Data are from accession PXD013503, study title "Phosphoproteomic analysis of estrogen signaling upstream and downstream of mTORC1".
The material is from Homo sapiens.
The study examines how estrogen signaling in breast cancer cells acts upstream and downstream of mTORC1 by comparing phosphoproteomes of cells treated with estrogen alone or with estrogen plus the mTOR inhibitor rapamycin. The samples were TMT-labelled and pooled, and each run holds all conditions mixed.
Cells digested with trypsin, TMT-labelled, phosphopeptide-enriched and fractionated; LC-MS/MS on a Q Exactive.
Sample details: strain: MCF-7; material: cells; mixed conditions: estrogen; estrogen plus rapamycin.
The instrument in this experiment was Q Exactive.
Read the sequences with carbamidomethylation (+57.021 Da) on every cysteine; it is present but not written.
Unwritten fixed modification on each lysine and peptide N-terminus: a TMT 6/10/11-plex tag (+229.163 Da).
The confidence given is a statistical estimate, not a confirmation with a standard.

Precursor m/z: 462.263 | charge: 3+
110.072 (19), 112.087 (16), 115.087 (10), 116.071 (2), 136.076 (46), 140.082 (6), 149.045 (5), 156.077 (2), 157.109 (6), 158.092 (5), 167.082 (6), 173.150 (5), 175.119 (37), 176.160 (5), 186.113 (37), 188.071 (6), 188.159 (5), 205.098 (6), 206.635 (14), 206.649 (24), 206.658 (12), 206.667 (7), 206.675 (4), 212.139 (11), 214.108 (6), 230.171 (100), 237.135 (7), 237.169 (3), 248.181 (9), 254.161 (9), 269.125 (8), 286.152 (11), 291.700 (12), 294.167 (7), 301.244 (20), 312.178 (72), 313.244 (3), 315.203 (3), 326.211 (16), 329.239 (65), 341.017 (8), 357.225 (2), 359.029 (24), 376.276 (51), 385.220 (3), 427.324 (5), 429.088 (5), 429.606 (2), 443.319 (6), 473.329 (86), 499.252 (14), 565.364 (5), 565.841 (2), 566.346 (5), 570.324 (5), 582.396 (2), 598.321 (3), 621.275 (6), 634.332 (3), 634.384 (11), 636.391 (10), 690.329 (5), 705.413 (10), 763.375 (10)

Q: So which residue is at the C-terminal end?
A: Lysine, written K.

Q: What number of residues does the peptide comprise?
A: 7 residues long.

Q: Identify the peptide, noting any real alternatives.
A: VPRS(+79.97)YPK (prob. 99%)

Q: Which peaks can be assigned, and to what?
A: 230.171 [intact tag]; 473.329 [y2]; 329.239 [b1]; 376.276 [y1]; 136.076 [imm. Y]; 301.244 [a1]; 326.211 [b4-H3PO4 2+]; 112.087 [imm. R-NH3]; 291.700 [b3 2+]; 705.413 [y4-H3PO4]; 636.391 [y3]; 565.364 [b3-NH3]; 237.169 [y2 2+]; 429.606 [p-H3PO4 3+]; 582.396 [b3]

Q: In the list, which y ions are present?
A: y1, y2 and y3.

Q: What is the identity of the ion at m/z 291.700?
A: The identity of the m/z 291.700 peak is b3 2+: the first 3 residues (VPR), charge 2+.

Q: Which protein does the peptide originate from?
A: Claudin-7 (CLDN7, O95471), residues 197 to 203.